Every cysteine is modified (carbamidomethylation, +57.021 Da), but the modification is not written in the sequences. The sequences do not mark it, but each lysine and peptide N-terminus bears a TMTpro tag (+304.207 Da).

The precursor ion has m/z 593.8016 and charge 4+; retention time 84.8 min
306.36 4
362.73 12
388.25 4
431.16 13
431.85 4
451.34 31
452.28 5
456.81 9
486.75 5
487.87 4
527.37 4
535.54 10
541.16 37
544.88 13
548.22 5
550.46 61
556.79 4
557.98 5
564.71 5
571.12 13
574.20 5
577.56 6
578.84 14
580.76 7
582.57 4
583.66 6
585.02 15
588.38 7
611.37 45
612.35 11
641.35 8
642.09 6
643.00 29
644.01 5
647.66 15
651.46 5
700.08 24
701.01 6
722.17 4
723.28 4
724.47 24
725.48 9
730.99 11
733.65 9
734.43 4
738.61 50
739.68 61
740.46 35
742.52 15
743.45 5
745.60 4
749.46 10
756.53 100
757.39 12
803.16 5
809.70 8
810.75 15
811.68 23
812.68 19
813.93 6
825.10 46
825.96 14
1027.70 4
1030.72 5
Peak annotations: 451.34 -> y1; 611.37 -> y2; 724.47 -> y3; 362.73 -> y3 2+; 544.88 -> y6 2+; 730.99 -> y9 2+; 456.81 -> b4 2+; 643.00 -> b7 2+; 700.08 -> b8 2+; 825.10 -> b10 2+; 550.46 -> b10 3+; 756.53 -> b9 2+ or b3; 452.28 -> y1 13C; 612.35 -> y2 13C; 725.48 -> y3 13C
Call: YCQRPCDNLHLCK
Chance of being right: 99%
PTMs: only the fixed ones
Calculated monoisotopic mass: 2371.1845 Da
Share of listed intensity explained: 44%
Backbone bonds with an ion: 6 of 12
Source protein: Zinc finger CCCH-type antiviral protein 1 (ZC3HAV1, Q7Z2W4)
Residues: 77-89
Measured neutral mass: 2371.177 Da

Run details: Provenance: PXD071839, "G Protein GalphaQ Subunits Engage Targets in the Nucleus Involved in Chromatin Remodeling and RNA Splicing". This sample is of Homo sapiens origin. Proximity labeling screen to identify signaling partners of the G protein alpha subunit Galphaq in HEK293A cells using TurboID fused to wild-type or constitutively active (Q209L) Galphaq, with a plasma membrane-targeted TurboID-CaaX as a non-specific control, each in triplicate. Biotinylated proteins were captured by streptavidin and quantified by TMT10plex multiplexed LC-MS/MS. The sample: strain: HEK293A; material: cells; extract: streptavidin pulldown of biotinylated proteins; multiplexed conditions: Galphaq(Q209L)-TurboID, Galphaq(wild type)-TurboID, TurboID-CaaX control. Protease used: trypsin. Spectra were recorded on Orbitrap Fusion using CID fragmentation. Low-resolution MS/MS; allow 0.5 m/z on fragment masses.